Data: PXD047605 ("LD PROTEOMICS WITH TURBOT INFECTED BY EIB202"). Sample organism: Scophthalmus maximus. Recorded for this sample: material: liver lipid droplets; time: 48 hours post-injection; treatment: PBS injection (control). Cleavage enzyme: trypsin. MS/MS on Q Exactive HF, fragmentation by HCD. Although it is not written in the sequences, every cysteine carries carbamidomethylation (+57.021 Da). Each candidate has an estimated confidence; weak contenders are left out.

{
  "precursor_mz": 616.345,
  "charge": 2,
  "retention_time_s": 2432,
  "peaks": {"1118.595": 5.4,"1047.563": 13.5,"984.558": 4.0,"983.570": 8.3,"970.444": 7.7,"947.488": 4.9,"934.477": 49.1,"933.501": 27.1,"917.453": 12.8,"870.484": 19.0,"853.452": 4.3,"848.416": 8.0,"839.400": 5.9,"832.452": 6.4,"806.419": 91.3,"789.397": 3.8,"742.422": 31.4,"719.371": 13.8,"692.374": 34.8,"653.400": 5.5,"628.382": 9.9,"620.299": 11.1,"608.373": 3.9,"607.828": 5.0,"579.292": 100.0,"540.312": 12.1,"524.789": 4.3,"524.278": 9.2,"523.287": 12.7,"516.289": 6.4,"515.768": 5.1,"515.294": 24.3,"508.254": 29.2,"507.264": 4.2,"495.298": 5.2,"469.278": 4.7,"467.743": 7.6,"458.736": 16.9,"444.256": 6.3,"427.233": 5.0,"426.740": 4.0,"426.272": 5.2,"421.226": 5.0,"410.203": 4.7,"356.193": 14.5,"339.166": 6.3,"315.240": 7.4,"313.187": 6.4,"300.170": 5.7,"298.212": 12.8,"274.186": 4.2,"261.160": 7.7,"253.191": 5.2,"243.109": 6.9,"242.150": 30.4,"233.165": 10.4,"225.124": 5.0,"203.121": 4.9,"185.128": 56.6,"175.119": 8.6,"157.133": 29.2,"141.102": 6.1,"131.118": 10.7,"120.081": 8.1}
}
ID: LALQNIASM(ox)VR (fairly high, 90%)
Modifications: oxidation on M9
Calculated monoisotopic mass: 1230.6754 Da
Cleavages seen: 10 of 10
Stretches of unproven order: none
Fragment matches: 175.119 y1 | 274.186 y2 | 421.226 y3 | 508.254 y4 | 579.292 y5 | 692.374 y6 | 806.419 y7 | 934.477 y8 | 467.743 y8 2+ | 1047.563 y9 | 524.278 y9 2+ | 1118.595 y10 | 185.128 b2 | 298.212 b3 | 426.272 b4 | 540.312 b5 | 653.400 b6 | 444.256 y4-CH4SO | 515.294 y5-CH4SO | 628.382 y6-CH4SO | 742.422 y7-CH4SO | 789.397 y7-NH3 | 870.484 y8-CH4SO | 917.453 y8-NH3 | 458.736 y8-H2O 2+ | 515.768 y9-NH3 2+ | 523.287 b5-NH3 | 157.133 a2 | 607.828 parent-NH3 2+ | 242.150 internal-LQ | 243.109 internal-QN | 313.187 internal-ALQ | 356.193 internal-LQN | 427.233 internal-ALQN | 469.278 internal-LQNI
Probably mixed in: LWTLVSEQTR (2+, m/z 616.84): 300.170 b2 | 620.299 y5 | 719.371 y6 | 832.452 y7 | 933.501 y8